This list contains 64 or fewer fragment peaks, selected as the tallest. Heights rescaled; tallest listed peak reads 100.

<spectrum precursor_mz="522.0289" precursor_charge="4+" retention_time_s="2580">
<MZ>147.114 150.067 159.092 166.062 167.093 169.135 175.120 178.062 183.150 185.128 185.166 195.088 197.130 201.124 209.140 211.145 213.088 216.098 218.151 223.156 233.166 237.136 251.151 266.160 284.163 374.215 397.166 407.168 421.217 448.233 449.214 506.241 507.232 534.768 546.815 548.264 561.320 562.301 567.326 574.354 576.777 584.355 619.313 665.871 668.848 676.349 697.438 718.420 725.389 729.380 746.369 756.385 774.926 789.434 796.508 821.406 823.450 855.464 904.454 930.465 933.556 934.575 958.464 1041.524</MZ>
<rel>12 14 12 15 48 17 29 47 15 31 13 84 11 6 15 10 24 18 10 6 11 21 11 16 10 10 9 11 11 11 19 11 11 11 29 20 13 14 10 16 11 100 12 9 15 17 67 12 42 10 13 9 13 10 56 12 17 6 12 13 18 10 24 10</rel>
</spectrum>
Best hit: GHPDVHIMQHHVLPIQAR
Confidence: very high, 99%
Modifications: none | Elemental formula: C92H145N31O23S | Theoretical neutral mass: 2084.0850 Da | Share of listed intensity explained: 42% | Bond coverage: 10 of 17 | Species: Homo sapiens | Residues whose order the peaks leave open: G1-H2, P3-D4, H6-I7, M8-H10, P14-I15, Q16-A17
Peak labels: y1 (175.12); y3 (374.22); y5 (584.36); y6 (697.44); y7 (796.51); y8 (933.56); b2 (195.09); b4 (407.17); b5 (506.24); b7 (756.39); b10++ (576.78); y5-NH3 (567.33); y5-NH3++ (284.16); a2 (167.09); MQH internal (397.17); HPDV internal (449.21); PDVHI internal (562.30)

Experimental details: This one is from Homo sapiens. Sample details: material: cultured colon cancer cells; method: Q Exactive LC-MS/MS. Which fragmentation method? HCD.